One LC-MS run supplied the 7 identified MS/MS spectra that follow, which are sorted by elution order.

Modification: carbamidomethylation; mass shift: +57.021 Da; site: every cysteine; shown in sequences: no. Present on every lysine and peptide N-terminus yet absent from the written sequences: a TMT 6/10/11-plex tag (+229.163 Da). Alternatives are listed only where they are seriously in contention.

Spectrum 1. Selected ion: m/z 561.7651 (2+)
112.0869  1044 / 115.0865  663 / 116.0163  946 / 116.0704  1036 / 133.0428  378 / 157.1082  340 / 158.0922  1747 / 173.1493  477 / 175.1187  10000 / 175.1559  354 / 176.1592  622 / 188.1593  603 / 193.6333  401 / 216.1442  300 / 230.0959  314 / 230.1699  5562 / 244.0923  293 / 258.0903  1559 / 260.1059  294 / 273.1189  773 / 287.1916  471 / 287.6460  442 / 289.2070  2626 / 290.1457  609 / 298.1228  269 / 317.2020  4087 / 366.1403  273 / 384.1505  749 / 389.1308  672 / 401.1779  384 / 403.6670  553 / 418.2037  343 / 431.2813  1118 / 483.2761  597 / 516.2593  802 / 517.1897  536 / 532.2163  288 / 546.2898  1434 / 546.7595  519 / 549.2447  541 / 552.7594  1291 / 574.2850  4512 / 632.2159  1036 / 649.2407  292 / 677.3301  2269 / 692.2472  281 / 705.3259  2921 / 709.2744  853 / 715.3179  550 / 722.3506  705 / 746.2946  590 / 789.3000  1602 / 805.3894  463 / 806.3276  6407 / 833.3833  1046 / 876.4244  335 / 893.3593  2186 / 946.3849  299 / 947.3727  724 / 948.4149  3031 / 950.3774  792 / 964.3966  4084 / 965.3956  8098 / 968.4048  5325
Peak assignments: 112.0869 immonium R-NH3 | 133.0428 immonium C(cam) | 157.1082 y1-H2O | 158.0922 y1-NH3 | 175.1187 y1 | 230.0959 internal-PC-CO | 230.1699 whole tag | 244.0923 internal-QD | 258.0903 internal-PC | 260.1059 internal-MQ | 273.1189 y2-NH3 | 289.2070 a1 | 290.1457 y2 | 317.2020 b1 | 389.1308 internal-PCM | 401.1779 y3-NH3 | 403.6670 y6 2+ | 418.2037 y3 | 517.1897 internal-PCMQ | 532.2163 y4-NH3 | 546.2898 a3 | 549.2447 y4 | 552.7594 p-H2O 2+ | 574.2850 b3 | 632.2159 internal-PCMQD | 677.3301 a4 | 692.2472 y5-NH3 | 705.3259 b4 | 709.2744 y5 | 789.3000 y6-NH3 | 805.3894 a5 | 806.3276 y6 | 833.3833 b5 | 948.4149 b6
Potential peptides:
1. SPCMQDR	99%
Theoretical neutral mass: 1121.5161 Da
Measured neutral mass: 1121.516 Da
Order not shown by the fragments: none

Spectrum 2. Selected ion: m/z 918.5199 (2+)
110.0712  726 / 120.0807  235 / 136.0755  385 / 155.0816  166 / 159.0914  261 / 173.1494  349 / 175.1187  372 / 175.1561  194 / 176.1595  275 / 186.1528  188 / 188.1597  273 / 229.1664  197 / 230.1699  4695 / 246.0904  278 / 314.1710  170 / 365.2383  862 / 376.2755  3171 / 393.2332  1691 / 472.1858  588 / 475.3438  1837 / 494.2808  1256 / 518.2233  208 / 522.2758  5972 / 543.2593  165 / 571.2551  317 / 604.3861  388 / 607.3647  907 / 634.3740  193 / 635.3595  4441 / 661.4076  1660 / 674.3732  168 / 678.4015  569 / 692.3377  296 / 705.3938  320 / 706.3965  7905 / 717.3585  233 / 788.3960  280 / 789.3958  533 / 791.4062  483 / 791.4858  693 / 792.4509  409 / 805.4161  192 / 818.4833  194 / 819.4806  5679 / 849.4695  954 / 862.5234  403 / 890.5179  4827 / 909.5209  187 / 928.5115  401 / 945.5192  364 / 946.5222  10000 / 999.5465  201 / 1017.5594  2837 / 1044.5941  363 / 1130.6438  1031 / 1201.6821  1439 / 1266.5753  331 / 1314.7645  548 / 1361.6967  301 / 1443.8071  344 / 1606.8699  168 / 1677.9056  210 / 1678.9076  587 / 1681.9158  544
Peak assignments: 136.0755 immonium Y | 155.0816 internal-PG | 230.1699 whole tag | 246.0904 internal-GMG | 314.1710 internal-EIA | 365.2383 a1 | 376.2755 y1 | 393.2332 b1 | 472.1858 internal-PGMGE | 475.3438 y2 | 494.2808 a2 | 522.2758 b2 | 571.2551 internal-PGMGEV | 604.3861 y3 | 607.3647 a3 | 635.3595 b3 | 661.4076 y4 | 678.4015 a4 | 706.3965 b4 | 791.4858 a5 | 792.4509 y5 | 819.4806 b5 | 849.4695 y6 | 862.5234 a6 | 890.5179 b6 | 909.5209 p-H2O 2+ | 928.5115 y7-H2O | 946.5222 y7 | 999.5465 y8-H2O | 1017.5594 y8 | 1044.5941 b8 | 1130.6438 y9 | 1201.6821 y10 | 1314.7645 y11 | 1361.6967 b11 | 1443.8071 y12
Potential peptides:
1. YEIALAPGMGEVK	99%
Theoretical neutral mass: 1835.0269 Da
Protein's organism: Mus musculus
Measured neutral mass: 1835.025 Da
Order not shown by the fragments: none

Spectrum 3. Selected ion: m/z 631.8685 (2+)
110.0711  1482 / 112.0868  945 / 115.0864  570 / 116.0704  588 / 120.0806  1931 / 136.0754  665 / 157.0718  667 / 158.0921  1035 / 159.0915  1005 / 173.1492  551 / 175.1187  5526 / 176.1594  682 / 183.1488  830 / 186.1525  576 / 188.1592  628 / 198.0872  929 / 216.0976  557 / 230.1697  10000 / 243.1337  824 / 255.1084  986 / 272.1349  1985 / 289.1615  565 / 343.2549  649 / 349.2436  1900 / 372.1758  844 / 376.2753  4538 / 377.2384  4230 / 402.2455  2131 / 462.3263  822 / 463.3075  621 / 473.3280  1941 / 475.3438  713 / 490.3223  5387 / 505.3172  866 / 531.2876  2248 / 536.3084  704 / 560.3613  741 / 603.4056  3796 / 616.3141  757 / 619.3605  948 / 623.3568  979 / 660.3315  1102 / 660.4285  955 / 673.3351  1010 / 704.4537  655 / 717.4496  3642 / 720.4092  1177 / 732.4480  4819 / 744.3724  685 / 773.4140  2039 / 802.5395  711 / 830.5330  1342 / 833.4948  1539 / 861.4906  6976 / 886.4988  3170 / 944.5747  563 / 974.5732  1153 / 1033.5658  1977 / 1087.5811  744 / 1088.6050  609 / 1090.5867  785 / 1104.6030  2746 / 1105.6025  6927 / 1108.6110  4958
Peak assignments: 112.0868 immonium R-NH3 | 120.0806 immonium F | 158.0921 y1-NH3 | 175.1187 y1 | 230.1697 whole tag | 243.1337 internal-LE | 272.1349 y2-NH3 | 289.1615 y2 | 349.2436 a1 | 372.1758 internal-LEE | 377.2384 b1 | 402.2455 y3 | 462.3263 a2 | 490.3223 b2 | 531.2876 y4 | 603.4056 b3 | 623.3568 p-NH3 2+ | 660.3315 y5 | 704.4537 a4 | 732.4480 b4 | 773.4140 y6 | 833.4948 a5 | 861.4906 b5 | 886.4988 y7 | 974.5732 b6
Potential peptides:
1. FILEEINR	99%
Theoretical neutral mass: 1261.7233 Da
Protein's organism: Mus musculus
Measured neutral mass: 1261.722 Da
Order not shown by the fragments: none

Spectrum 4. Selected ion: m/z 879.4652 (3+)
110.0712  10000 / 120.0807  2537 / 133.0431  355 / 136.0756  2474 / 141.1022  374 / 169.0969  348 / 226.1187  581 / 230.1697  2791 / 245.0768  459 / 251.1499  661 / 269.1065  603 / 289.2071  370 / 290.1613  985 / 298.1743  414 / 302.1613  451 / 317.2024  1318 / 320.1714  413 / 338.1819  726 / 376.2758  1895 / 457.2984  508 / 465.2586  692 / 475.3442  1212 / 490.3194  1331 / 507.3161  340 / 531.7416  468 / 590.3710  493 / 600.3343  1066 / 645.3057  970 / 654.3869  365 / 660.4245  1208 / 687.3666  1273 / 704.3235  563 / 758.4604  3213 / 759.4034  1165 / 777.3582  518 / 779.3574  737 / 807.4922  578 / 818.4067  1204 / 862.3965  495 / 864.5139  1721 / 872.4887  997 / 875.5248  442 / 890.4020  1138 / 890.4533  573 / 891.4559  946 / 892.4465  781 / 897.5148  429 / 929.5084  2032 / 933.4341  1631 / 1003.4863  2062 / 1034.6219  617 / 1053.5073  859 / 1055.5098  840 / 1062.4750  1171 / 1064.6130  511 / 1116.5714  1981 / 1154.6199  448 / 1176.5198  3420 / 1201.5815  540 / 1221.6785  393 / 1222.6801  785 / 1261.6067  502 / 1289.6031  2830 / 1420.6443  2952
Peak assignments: 120.0807 immonium F | 230.1697 whole tag | 376.2758 y1 | 457.2984 b3 | 490.3194 y2 | 660.4245 y4 | 759.4034 b6 | 807.4922 y5 | 864.5139 y6 | 872.4887 b7 | 929.5084 b8 | 1034.6219 y8 | 1154.6199 b11
Potential peptides:
1. GIGMGNLGPAGMGMEGIGFGINK	99%
Theoretical neutral mass: 2635.3690 Da
Protein's organism: Mus musculus
Measured neutral mass: 2635.374 Da
Order not shown by the fragments: G1-G3, M4-N6, P9-G11, M12-E15, G16-I17, G20-I21

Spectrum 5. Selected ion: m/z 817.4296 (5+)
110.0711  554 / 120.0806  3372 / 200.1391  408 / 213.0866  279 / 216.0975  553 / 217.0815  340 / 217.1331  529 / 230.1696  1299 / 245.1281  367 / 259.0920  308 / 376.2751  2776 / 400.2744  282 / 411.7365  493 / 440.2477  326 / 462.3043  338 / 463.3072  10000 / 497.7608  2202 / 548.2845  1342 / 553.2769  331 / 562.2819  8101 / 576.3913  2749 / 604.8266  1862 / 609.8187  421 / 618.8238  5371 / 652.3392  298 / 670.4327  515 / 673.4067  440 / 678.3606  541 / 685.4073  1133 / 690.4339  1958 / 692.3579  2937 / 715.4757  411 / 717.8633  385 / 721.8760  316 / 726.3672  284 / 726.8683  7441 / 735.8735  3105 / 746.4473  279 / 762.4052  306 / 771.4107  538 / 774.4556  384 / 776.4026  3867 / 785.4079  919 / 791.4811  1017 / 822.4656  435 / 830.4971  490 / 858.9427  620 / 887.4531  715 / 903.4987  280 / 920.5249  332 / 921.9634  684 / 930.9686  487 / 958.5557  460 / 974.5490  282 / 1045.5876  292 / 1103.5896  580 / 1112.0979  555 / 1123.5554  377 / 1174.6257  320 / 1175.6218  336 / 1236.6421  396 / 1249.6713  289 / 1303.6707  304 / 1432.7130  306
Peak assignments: 110.0711 immonium H | 120.0806 immonium F | 216.0975 internal-TN | 217.0815 internal-SE | 217.1331 internal-PF-CO | 230.1696 whole tag | 245.1281 internal-PF | 259.0920 internal-EE | 376.2751 y1 | 400.2744 b2 | 411.7365 b6 2+ | 440.2477 b7 2+ | 463.3072 y2 | 497.7608 b8 2+ | 553.2769 b9-H2O 2+ | 562.2819 b9 2+ | 576.3913 y3 | 609.8187 b10-H2O 2+ | 618.8238 b10 2+ | 673.4067 y4-NH3 | 685.4073 b5 | 690.4339 y4 | 692.3579 b11 2+ | 726.8683 b12-H2O 2+ | 735.8735 b12 2+ | 774.4556 y5-NH3 | 776.4026 b13-H2O 2+ | 785.4079 b13 2+ | 791.4811 y5 | 822.4656 b6 | 830.4971 internal-PFLKD | 858.9427 b14 2+ | 887.4531 b15 2+ | 903.4987 y6-NH3 | 920.5249 y6 | 921.9634 b16-H2O 2+ | 930.9686 b16 2+ | 1103.5896 y16-NH3 2+ | 1112.0979 y16 2+ | 1123.5554 b9 | 1236.6421 b10
Potential peptides:
1. AVIGDHGDEIFSVFGSPFLKDGASEEETNLSK	99%
Theoretical neutral mass: 4082.1093 Da
Protein's organism: Mus musculus
Measured neutral mass: 4082.112 Da
Order not shown by the fragments: A1-V2, I3-D5, P17-E26

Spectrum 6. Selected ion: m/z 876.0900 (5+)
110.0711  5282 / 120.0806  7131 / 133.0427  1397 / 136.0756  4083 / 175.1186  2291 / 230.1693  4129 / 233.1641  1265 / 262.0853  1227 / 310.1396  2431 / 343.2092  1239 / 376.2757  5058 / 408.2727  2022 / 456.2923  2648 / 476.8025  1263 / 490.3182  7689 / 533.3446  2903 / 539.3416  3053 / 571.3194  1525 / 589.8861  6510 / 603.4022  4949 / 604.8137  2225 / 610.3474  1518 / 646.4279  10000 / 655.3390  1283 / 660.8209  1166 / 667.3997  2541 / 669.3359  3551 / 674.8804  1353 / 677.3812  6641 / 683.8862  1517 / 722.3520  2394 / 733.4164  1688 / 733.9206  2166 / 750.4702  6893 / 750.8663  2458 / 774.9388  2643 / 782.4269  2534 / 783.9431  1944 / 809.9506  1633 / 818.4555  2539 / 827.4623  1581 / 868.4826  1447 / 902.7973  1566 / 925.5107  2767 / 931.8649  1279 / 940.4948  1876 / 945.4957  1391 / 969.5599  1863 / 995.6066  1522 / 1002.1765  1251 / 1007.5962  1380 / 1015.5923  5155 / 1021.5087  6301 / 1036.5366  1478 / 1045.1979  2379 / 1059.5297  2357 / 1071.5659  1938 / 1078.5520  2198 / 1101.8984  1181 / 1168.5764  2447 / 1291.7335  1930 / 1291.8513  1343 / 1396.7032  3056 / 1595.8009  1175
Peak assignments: 110.0711 immonium H | 120.0806 immonium F | 133.0427 immonium C(cam) | 230.1693 whole tag | 376.2757 y1 | 408.2727 b3 2+ | 476.8025 b4 2+ | 490.3182 y2 | 533.3446 b5 2+ | 589.8861 b6 2+ | 603.4022 y3 | 610.3474 internal-KDH | 646.4279 b7 2+ | 750.4702 y4 | 931.8649 b19 3+ | 969.5599 b20 3+ | 1291.8513 b7
Potential peptides:
1. LKDHLLIPVSNSEMEKVDGLLTCCSVFINK	90%
Theoretical neutral mass: 4375.4129 Da
Protein's organism: Mus musculus
Measured neutral mass: 4375.414 Da
Order not shown by the fragments: L1-D3, P8-G19, L21-V26

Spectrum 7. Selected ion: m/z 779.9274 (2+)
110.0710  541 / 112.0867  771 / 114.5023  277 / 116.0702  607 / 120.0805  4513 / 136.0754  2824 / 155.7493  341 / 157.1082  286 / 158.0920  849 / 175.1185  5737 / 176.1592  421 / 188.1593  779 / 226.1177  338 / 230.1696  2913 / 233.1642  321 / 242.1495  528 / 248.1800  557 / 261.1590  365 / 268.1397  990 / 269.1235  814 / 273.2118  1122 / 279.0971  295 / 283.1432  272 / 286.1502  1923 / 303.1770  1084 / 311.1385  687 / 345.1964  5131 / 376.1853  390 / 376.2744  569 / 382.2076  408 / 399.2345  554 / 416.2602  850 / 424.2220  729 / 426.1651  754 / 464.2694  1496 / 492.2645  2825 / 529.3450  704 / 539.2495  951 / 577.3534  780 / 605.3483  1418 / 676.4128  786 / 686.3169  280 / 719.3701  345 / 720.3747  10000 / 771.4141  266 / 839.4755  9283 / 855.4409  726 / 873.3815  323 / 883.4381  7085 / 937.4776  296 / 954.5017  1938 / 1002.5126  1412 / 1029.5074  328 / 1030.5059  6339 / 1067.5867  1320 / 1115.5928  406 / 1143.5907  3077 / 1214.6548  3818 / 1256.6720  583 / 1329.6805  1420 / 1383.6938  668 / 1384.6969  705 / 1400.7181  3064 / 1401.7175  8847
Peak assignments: 112.0867 immonium R-NH3 | 120.0805 immonium F | 136.0754 immonium Y | 157.1082 y1-H2O | 158.0920 y1-NH3 | 175.1185 y1 | 230.1696 whole tag | 233.1642 internal-FI-CO | 242.1495 internal-IQ | 261.1590 internal-FI | 279.0971 internal-DY | 283.1432 internal-YF-CO | 286.1502 y2-NH3 | 303.1770 y2 | 311.1385 internal-YF | 345.1964 b1 | 376.1853 internal-FID | 399.2345 y3-NH3 | 416.2602 y3 | 424.2220 internal-YFL | 426.1651 internal-DYF | 464.2694 a2 | 492.2645 b2 | 529.3450 y4 | 539.2495 internal-FIDY | 577.3534 a3 | 605.3483 b3 | 676.4128 y5 | 720.3747 b4 | 771.4141 p-NH3 2+ | 839.4755 y6 | 855.4409 a5 | 883.4381 b5 | 937.4776 y7-NH3 | 954.5017 y7 | 1002.5126 a6 | 1030.5059 b6 | 1067.5867 y8 | 1115.5928 a7 | 1143.5907 b7 | 1214.6548 y9 | 1256.6720 b8
Potential peptides:
1. DFIDYFLIQR	99%
Theoretical neutral mass: 1557.8394 Da
Measured neutral mass: 1557.840 Da
Order not shown by the fragments: none

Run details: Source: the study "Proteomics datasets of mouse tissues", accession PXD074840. Organism(s): Mus musculus. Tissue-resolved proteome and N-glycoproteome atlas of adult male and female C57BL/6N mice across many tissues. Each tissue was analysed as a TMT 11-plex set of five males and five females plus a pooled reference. Conditions of this sample: strain: C57BL/6N; sex: male and female mixed in TMT set. Digestion protease: trypsin. Recorded with HCD fragmentation (instrument: Orbitrap Exploris 240).